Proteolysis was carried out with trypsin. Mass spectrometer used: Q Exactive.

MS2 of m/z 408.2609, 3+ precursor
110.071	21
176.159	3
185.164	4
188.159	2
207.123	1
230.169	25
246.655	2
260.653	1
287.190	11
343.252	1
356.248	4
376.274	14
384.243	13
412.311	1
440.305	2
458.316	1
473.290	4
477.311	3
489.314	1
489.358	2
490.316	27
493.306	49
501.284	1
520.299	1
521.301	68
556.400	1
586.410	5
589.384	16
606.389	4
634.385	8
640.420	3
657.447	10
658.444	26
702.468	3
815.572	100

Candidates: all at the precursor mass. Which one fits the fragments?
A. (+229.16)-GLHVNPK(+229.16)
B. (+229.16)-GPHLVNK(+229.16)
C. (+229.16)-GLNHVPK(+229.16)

Answer: B, (+229.16)-GPHLVNK(+229.16). Matched b and y ions: 2 for A, 8 for B and 2 for C.

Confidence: 99%
Peak annotations: 521.30 -> b3; 493.31 -> a3; 490.32 -> y2; 230.17 -> tag ion; 110.07 -> immonium H; 589.38 -> y3; 376.27 -> y1; 384.24 -> b2; 287.19 -> b1; 634.39 -> b4; 606.39 -> a4; 356.25 -> a2; 473.29 -> y2-NH3; 702.47 -> y4